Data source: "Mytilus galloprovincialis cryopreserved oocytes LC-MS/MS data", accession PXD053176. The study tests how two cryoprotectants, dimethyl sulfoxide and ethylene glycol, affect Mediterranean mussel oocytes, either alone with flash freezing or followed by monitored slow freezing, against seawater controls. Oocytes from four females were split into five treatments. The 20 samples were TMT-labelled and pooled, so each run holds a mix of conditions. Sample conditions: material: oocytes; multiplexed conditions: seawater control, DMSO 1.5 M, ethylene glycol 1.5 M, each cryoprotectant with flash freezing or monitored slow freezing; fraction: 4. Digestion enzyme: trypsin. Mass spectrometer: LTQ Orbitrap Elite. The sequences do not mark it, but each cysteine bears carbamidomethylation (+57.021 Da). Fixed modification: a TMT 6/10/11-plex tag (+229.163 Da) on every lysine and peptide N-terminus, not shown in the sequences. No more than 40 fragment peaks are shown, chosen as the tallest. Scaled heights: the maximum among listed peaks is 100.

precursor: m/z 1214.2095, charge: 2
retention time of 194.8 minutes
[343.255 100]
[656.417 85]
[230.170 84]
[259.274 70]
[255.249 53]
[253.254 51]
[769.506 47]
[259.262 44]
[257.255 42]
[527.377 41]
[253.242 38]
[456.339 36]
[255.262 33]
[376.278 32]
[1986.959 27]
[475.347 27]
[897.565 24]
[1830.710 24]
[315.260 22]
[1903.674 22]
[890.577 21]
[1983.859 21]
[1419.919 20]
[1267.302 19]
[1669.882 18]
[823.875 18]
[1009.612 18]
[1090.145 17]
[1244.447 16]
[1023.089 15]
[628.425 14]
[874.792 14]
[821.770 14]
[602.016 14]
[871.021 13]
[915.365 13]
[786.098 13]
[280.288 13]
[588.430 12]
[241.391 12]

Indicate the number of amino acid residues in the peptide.
The peptide has 17 residues.

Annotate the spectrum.
230.170: tag ion, 315.260: a1, 343.255: b1, 376.278: y1, 456.339: b2, 475.347: y2, 527.377: b3, 588.430: y3, 628.425: a4, 656.417: b4, 769.506: b5, 897.565: b6

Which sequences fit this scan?
LIAEIQLEQQSVEELVK [confident, 99%]

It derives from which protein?
Vitellogenin (MGAL_10B083961, A0A8B6F3S5), residues 1768 to 1784.

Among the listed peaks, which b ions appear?
b1, b2, b3, b4, b5 and b6.

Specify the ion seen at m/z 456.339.
The peak at m/z 456.339 is the ion b2, which here means the first 2 residues (LI), charge 1+.

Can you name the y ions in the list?
y1, y2 and y3.